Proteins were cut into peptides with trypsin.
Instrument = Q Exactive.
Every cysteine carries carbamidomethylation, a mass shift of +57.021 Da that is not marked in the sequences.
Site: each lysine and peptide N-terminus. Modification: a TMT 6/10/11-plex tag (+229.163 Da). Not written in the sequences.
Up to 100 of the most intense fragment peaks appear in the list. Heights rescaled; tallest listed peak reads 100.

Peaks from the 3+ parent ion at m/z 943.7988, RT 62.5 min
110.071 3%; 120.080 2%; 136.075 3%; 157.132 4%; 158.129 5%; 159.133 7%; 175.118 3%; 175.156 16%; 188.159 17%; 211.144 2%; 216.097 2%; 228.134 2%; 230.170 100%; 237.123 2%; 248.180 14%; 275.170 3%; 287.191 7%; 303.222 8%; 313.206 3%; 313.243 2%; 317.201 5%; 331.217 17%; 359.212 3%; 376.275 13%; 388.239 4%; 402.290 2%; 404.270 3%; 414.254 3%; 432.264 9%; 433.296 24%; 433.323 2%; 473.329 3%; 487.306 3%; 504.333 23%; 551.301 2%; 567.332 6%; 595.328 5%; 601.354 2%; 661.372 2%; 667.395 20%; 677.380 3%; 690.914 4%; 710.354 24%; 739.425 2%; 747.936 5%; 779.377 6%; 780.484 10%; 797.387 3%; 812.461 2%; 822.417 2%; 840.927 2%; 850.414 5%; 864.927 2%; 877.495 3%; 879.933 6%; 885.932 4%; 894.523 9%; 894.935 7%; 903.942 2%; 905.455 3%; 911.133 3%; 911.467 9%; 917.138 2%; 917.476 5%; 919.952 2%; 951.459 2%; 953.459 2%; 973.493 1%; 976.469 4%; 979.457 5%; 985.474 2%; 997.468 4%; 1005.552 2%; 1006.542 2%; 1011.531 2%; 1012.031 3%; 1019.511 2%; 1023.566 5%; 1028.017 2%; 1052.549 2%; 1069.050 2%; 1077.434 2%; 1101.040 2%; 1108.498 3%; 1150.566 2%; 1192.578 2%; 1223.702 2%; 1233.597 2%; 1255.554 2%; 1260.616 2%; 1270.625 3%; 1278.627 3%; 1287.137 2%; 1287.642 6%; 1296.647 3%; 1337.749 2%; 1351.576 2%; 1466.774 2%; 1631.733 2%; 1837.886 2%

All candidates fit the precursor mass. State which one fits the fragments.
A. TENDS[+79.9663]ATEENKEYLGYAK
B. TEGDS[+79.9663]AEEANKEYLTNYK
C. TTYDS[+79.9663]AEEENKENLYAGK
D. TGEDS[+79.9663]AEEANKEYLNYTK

Answer C: TTYDS[+79.9663]AEEENKENLYAGK. Series b and y, matched ions: 4 for A, 2 for B, 15 for C and 3 for D.

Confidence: 99%
Fragment assignments: 136.075 = imm(Y), 228.134 = int. NL, 230.170 = tag ion, 303.222 = a1, 331.217 = b1, 376.275 = y1, 404.270 = a2, 414.254 = b2-H2O, 432.264 = b2, 433.296 = y2, 487.306 = y3-NH3, 504.333 = y3, 567.332 = a3, 595.328 = b3, 601.354 = int. ENK, 667.395 = y4, 690.914 = y8²⁺, 710.354 = b4, 739.425 = y9-NH3²⁺, 747.936 = y9²⁺, 779.377 = b5-H3PO4, 780.484 = y5, 812.461 = y10²⁺, 850.414 = b6-H3PO4, 877.495 = y6-NH3, 894.523 = y6, 911.133 = precursor-H3PO4³⁺, 976.469 = b13-H3PO4²⁺, 979.457 = b7-H3PO4, 1005.552 = y7-H2O, 1006.542 = y7-NH3, 1011.531 = y14-H3PO4²⁺, 1012.031 = y14-H3PO4²⁺+i, 1023.566 = y7, 1069.050 = y15-H3PO4²⁺, 1077.434 = b7, 1108.498 = b8-H3PO4, 1150.566 = y16-H3PO4²⁺, 1351.576 = b10-H3PO4, 1837.886 = b12-H3PO4